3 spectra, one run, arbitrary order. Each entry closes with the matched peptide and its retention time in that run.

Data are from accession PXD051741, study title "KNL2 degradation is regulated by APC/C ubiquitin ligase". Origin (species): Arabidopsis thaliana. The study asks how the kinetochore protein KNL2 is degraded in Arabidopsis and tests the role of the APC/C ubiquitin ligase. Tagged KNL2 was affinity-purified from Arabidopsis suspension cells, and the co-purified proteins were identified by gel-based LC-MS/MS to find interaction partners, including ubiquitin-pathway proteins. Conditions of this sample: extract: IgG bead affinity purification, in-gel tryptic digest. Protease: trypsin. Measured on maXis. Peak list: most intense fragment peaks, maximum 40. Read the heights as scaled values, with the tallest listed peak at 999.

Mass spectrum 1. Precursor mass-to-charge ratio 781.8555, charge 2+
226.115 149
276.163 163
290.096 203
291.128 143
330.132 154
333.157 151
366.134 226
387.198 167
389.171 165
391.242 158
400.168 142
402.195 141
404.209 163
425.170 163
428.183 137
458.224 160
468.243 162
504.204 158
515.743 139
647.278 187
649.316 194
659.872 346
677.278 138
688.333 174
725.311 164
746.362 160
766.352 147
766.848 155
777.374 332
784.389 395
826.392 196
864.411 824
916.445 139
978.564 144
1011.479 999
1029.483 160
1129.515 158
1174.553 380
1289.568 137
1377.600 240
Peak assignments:
y3	391.242
y5	649.316
y6	777.374
y7	864.411
y8	1011.479
y9	1174.553
y10	1289.568
b4	389.171
internal SSD	290.096
Rank 1: VSSDYFSQEEMLK (prob. 0.99)
Recorded at 41.1 min

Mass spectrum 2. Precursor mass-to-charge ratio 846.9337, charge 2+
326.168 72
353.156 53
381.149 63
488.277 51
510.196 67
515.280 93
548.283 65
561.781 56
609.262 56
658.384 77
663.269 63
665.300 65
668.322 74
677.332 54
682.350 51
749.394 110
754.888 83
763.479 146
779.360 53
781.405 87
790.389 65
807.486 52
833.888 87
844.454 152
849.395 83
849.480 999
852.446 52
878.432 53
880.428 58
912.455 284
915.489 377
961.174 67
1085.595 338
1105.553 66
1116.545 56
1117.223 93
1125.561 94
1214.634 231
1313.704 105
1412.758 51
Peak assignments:
y4	488.277
y7	749.394
y8	912.455
y10	1125.561
y14^2	790.389
b3	326.168
b6	682.350
b7	781.405
Rank 1: LPDLENVYGGFIAER (prob. 0.99)
Recorded at 59.1 min

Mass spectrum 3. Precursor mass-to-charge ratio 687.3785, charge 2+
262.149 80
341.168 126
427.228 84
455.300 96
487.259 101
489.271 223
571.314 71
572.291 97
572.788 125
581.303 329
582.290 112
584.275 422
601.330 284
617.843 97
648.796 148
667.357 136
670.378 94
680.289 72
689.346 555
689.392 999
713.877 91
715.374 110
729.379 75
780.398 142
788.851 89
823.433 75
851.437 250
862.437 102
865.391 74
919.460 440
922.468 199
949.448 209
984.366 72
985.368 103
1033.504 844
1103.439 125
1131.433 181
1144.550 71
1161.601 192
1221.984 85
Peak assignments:
y2	262.149
y5	601.330
y6	715.374
y7	862.437
y8	919.460
y9	1033.504
y10	1161.601
y10^2	581.303
b4	455.300
y10-H2O^2	572.291
y10-NH3^2	572.788
b8-NH3^2	427.228
Rank 1: VLKNGFNPEISR (prob. 0.99)
Recorded at 25.1 min